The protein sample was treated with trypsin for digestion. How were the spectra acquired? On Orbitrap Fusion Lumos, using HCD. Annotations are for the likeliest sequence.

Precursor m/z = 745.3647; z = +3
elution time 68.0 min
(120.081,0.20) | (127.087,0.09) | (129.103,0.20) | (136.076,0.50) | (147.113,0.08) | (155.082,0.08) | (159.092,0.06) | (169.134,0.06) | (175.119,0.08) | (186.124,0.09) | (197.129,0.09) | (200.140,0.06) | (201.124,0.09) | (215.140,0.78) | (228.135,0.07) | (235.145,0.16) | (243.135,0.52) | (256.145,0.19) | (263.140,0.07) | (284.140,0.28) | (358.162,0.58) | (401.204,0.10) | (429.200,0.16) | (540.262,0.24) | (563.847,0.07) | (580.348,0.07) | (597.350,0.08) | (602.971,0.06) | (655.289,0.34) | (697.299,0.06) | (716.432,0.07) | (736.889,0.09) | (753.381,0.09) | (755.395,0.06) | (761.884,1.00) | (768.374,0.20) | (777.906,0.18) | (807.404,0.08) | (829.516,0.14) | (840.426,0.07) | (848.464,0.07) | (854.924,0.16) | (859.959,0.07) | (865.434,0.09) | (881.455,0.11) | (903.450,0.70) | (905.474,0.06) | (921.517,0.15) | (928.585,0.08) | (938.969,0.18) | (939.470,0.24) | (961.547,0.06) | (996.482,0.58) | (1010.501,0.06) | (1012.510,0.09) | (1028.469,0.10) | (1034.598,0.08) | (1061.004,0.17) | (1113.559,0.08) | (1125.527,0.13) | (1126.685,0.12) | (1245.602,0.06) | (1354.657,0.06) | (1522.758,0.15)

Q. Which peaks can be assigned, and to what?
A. 175.119 is y1 +R | 540.262 is y4 +YAM | 655.289 is y5 +D | 768.374 is y6 +I | 881.455 is y7 +L | 1010.501 is y8 +E | 1125.527 is y9 +D | 1522.758 is y13 | 761.884 is y13(2+) | 854.924 is y14(2+) +W | 903.450 is y15(2+) +P | 938.969 is y16(2+) +A | 996.482 is y17(2+) +D | 1061.004 is y18(2+) +E | 243.135 is b2 +LE | 358.162 is b3 +D | 429.200 is b4 +A | 215.140 is a2 | 401.204 is a4 | 256.145 is int. PW-CO | 284.140 is int. PW | 136.076 is imm(Y) | 159.092 is imm(W) | 939.470 is y16(2+)+i

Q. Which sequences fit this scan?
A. LEDAPWPATKDELIDYAMR
Match probability: 0.99
Probably mixed in: GPLGAALLNNLYVYNGAEHGHEANNPTVIDINKVK, 5+, precursor 743.99. Ions: 147.113 is y1 | 155.082 is b2 | 580.348 is b7 | 716.432 is y6 | 829.516 is y7 | 921.517 is b10 | 928.585 is y8 | 1034.598 is b11 | 1126.685 is y10